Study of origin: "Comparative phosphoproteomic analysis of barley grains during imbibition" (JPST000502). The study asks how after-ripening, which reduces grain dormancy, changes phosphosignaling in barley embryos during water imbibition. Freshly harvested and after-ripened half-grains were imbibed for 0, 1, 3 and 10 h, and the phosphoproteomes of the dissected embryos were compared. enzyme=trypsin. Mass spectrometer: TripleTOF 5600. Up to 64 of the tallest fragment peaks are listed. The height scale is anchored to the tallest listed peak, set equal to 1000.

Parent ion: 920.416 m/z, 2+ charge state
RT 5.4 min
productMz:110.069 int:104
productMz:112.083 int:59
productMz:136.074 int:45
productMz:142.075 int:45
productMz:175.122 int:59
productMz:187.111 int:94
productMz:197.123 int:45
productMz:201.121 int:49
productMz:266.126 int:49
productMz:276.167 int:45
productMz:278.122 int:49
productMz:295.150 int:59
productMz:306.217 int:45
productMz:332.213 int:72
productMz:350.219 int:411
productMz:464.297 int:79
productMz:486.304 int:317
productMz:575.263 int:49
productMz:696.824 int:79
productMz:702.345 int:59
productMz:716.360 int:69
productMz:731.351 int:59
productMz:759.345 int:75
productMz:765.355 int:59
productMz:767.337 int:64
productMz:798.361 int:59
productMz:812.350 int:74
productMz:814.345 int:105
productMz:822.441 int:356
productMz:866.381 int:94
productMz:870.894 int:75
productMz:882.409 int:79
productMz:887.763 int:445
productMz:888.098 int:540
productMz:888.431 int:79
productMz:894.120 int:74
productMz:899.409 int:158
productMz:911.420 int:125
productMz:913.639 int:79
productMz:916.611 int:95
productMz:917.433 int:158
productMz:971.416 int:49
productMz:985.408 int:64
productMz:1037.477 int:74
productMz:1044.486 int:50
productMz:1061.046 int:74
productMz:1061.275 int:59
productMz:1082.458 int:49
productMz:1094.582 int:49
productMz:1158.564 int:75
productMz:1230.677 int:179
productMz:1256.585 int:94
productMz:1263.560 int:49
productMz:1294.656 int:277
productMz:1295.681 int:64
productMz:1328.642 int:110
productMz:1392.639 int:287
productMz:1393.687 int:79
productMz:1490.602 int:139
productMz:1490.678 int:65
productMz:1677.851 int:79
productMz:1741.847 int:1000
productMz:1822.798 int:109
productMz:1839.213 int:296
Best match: VLHPQLS(+79.97)GQM(+15.99)S(+79.97)PLTR
Estimated confidence: almost certain, 99%
Modifications: phosphorylation on S7, oxidation on M10 and phosphorylation on S11; Formula: C72H124N22O28P2S; Order not shown by the fragments: P4-S7, G8-S11, P12-L13
Ions assigned: 110.069 is H immonium, 175.122 is y1, 276.167 is y2, 332.213 is b3-18, 350.219 is b3, 486.304 is y4, 696.824 is y12-98(2+), 765.355 is y13-98(2+), 814.345 is y13(2+), 870.894 is y14(2+), 911.420 is precursor-18(2+), 985.408 is y8, 1392.639 is y12-98, 1490.602 is y12